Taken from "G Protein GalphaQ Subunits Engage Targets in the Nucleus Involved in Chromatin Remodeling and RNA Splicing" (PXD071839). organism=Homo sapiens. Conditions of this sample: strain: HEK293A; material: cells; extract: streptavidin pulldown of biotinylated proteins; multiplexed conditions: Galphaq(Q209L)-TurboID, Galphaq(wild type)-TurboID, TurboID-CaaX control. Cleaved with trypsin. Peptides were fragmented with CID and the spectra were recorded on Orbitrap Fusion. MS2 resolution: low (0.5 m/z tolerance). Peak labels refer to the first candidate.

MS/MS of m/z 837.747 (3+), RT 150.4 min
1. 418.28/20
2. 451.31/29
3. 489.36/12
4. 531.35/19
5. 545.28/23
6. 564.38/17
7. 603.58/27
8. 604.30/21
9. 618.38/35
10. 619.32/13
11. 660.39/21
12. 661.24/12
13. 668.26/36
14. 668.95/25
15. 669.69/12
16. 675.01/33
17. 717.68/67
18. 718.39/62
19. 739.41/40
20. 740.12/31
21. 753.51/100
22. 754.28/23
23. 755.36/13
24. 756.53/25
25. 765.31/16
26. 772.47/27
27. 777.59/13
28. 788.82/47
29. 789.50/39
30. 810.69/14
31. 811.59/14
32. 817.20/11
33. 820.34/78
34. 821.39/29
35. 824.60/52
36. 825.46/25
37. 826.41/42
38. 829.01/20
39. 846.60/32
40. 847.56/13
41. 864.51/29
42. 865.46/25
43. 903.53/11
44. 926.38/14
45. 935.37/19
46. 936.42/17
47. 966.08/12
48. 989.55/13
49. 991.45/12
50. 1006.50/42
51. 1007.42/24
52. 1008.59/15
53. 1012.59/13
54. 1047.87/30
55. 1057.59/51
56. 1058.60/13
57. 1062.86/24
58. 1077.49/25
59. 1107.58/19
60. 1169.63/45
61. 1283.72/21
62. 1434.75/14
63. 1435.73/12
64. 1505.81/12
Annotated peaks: y3 +QDR (418.28), y4 +L (531.35), y5 +E (660.39), y7 +WC[+57.0215] (1006.50), y8 +A (1077.49), b7 (1107.58), b9(2+) +VE (668.26), b10 +V (1434.75), b10(2+) (717.68), b11 +A (1505.81), b11(2+) (753.51), b13(2+) +WC[+57.0215] (926.38), b14(2+) +E (991.45), b15(2+) +L (1047.87), b6-H2O (903.53), y6 or b5 (820.34), y13(2+) or b12(2+) (846.60), y5+i (661.24), y7+i (1007.42), b10+i (1435.73)
Best candidate: [+304.2071]-GLDTETWVEVAWC[+57.0215]ELQDR 0.90
Mods: a TMTpro tag on the N-terminus and carbamidomethylation on C13
Theoretical neutral mass: 2510.2072 Da
Share of listed intensity explained: 35%
Neutral mass: 2510.219 Da
Stretches of unproven order: G1-W7, V8-E9, W12-C13, Q16-R18